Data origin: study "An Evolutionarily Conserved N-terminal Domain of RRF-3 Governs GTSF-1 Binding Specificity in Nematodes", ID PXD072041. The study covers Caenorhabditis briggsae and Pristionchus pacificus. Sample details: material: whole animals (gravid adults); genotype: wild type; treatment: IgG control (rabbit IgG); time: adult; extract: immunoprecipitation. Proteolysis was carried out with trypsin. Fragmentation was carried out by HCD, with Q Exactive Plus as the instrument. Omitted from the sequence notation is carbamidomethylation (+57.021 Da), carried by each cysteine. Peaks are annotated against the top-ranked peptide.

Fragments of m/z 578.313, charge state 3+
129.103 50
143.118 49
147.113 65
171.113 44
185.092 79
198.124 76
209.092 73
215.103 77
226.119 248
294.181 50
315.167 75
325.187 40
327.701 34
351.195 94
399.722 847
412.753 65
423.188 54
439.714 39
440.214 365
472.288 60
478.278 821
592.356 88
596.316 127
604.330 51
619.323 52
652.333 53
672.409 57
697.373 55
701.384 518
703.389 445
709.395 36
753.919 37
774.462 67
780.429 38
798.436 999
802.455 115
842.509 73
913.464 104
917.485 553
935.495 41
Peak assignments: 147.113 (y1+) | 604.330 (y5+) | 701.384 (y6+) | 351.195 (y6++) | 798.436 (y7+) | 399.722 (y7++) | 913.464 (y8+) | 619.323 (y11++) | 697.373 (y12++) | 753.919 (y13++) | 935.495 (b8+) | 129.103 (y1-H2O+) | 780.429 (y7-H2O+) | 209.092 (b2-H2O+) | 478.278 (b4-H2O+) | 703.389 (b6-H2O+) | 917.485 (b8-H2O+) | 198.124 (internal-PQ-CO) | 215.103 (internal-VD) | 226.119 (internal-PQ) | 325.187 (internal-PQV) | 440.214 (internal-PQVD) | 592.356 (internal-PLRPQ) | 652.333 (internal-PPEQTV)
Best hit: EPLRPQVDPPEQTVK
Reliability: very strong
Alternative assignments: none found
PTMs: none | From protein: Basement membrane-specific heparan sulfate proteoglycan core protein (WBGene00099475, A0A8R1YA67) | Position in protein: 2253-2267 | Taxon: Pristionchus pacificus | Precursor neutral mass: 1731.917 Da